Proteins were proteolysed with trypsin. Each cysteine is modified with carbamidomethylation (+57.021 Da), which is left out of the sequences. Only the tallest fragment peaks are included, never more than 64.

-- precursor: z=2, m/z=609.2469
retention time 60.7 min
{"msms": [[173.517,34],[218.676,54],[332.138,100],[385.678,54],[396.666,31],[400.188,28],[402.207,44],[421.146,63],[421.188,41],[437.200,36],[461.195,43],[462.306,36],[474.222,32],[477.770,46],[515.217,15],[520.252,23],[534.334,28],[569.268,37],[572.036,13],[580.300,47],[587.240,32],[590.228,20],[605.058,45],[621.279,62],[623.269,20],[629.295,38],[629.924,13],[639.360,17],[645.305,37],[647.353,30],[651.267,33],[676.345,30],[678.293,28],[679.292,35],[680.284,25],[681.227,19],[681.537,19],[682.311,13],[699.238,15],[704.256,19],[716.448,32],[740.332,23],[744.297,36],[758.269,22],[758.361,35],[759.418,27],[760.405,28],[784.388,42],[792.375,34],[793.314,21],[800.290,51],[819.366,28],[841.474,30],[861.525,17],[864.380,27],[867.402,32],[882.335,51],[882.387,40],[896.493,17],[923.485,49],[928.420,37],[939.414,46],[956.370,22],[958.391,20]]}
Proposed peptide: DYPCYVTGWG
Confidence: moderate
Measured neutral mass: 1216.479 Da
Fragment matches:
681.23,b5-H2O
682.31,y6
699.24,b5
939.41,y8
956.37,b8